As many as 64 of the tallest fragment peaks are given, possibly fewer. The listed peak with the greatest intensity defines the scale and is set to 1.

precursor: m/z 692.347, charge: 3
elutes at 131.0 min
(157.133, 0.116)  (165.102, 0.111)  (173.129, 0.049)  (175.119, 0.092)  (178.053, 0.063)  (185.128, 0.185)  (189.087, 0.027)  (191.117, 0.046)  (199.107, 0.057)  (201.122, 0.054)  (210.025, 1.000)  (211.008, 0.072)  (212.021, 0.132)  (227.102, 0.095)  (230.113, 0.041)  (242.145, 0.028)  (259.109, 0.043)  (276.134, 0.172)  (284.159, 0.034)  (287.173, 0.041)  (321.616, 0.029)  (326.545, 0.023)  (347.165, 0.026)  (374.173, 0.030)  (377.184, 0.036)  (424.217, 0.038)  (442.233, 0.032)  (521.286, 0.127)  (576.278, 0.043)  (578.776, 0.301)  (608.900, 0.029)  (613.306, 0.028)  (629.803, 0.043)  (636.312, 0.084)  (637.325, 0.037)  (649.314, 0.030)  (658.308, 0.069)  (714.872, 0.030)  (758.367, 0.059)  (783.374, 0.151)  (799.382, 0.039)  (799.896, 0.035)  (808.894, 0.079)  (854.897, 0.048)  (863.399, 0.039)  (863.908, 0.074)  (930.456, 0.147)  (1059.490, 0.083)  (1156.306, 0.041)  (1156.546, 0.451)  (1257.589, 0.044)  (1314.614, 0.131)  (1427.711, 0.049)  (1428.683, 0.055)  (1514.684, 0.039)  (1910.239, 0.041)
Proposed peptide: IAFQTSLGTPEFFDMSKR
Confidence: secure, 99%
Modifications: none; Formula: C94H143N23O28S; Theoretical neutral mass: 2074.0194 Da; Intensity explained: 51%; Bond coverage: 10 of 17; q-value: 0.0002; Neutral mass: 2074.019 Da; Order not shown by the fragments: I1-A2, F3-L7, M15-K17
Marked peaks:
y9+ 1156.546
y9++ 578.776
b2+ 185.128
int(FQ) 276.134
y6+ 783.374
y7+ 930.456
y11+ 1314.614
y4+ 521.286
a2+ 157.133
int(PE) 227.102
y1+ 175.119
y5+ 636.312
y8+ 1059.490
y15-NH3++ 863.908
int(TP) 199.107
int(SL) 201.122
int(SL-CO) 173.129
y10+ 1257.589
int(QT) 230.113
y14-H2O++ 799.382
int(FQT) 377.184
int(PEF) 374.173
int(TS) 189.087

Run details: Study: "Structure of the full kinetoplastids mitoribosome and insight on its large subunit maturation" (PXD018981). Species in the dataset: Leishmania tarentolae and Trypanosoma cruzi cruzi. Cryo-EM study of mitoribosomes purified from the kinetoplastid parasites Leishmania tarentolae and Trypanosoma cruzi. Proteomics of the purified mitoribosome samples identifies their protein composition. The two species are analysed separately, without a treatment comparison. The digestion used trypsin. Source instrument: Q Exactive.